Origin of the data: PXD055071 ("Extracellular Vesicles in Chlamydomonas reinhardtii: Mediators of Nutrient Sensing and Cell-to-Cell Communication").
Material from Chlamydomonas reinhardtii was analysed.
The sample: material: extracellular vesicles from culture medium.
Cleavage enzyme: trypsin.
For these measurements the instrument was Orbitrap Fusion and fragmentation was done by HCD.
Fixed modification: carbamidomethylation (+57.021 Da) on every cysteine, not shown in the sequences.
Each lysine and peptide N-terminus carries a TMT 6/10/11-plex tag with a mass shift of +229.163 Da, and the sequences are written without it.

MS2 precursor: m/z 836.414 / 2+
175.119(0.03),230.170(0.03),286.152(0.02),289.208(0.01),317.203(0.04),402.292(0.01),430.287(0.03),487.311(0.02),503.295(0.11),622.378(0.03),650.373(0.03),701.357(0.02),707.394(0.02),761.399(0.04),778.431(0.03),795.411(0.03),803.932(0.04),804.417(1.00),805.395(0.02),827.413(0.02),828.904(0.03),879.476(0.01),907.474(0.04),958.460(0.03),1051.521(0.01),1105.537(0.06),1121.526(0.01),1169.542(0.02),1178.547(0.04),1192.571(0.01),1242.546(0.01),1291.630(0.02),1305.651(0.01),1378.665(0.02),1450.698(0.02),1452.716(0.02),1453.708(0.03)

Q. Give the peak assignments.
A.
| m/z | ion |
|---|---|
| 175.119 | y1 +R |
| 503.295 | y4 +SIQ |
| 1242.546 | y11 |
| 317.203 | b1 +S |
| 430.287 | b2 +L |
| 487.311 | b3 +G |
| 650.373 | b4 +Y |
| 707.394 | b5 +G |
| 778.431 | b6 +A |
| 907.474 | b7 +E |
| 1169.542 | b9 +M[Oxidation]D |
| 286.152 | y2-NH3 |
| 701.357 | y6-CH4SO |
| 958.460 | y9-CH4SO |
| 1121.526 | y10-CH4SO |
| 1178.547 | y11-CH4SO |
| 1291.630 | y12-CH4SO |
| 1105.537 | b9-CH4SO |
| 1192.571 | b10-CH4SO |
| 1305.651 | b11-CH4SO |
| 289.208 | a1 |
| 402.292 | a2 |
| 622.378 | a4 |
| 879.476 | a7 |
| 804.417 | precursor-CH4SO 2+ |
| 827.413 | precursor-H2O 2+ |
| 230.170 | cleaved tag |

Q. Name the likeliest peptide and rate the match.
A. SLGYGAEM[Oxidation]DSIQR, probability 0.99

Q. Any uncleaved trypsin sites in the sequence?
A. Missed sites: 0.

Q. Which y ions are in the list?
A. y1, y4 and y11.

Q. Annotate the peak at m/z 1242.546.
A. m/z 1242.546: y11, the last 11 residues (GYGAEMDSIQR), charge 1+.